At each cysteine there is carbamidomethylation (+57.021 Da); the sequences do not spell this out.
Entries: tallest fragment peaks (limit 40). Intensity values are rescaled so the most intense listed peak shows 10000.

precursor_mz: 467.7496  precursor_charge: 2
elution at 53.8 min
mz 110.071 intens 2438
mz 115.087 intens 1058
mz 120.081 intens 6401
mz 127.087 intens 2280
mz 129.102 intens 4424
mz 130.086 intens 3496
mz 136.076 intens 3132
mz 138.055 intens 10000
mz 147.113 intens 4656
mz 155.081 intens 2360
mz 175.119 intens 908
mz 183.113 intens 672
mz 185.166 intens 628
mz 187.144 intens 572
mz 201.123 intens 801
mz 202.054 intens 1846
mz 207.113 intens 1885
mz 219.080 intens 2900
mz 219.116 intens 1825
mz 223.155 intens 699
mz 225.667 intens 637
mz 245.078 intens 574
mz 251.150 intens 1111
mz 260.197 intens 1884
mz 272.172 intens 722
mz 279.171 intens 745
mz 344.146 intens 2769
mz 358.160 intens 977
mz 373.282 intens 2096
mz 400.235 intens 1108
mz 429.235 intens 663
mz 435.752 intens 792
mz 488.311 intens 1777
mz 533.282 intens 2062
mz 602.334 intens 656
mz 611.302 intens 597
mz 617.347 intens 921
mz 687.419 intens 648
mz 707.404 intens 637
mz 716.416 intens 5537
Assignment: AM[+15.9949]VEDLLK
Conf.: 0.99
Modifications: oxidation on M2
Explained intensity: 44%
Cleavages seen: 6 of 7
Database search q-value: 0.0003
Source protein: UDP-glucose 4,6-dehydratase (A0A3Q7IBT3)
Protein's organism: Solanum lycopersicum
Measured neutral mass: 933.485 Da
Order not fixed by the main ion series: A1-M2
Identified fragments:
- y(1)-H2O, 129.102
- y(1)-NH3, 130.086
- y(1), 147.113
- b(2)-CH4SO, 155.081
- b(2), 219.080
- y(2), 260.197
- internal-VED, 344.146
- internal-EDL, 358.160
- y(3), 373.282
- p-CH4SO^2+, 435.752
- y(4), 488.311
- b(6)-CH4SO, 611.302
- y(5), 617.347
- y(6), 716.416

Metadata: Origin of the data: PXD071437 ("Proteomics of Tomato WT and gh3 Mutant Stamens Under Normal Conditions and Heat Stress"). Sample species: Solanum lycopersicum. Sample details: strain: Micro-Tom; material: stamens from 10 mm floral buds. Protease used: trypsin. The instrument used was Q Exactive.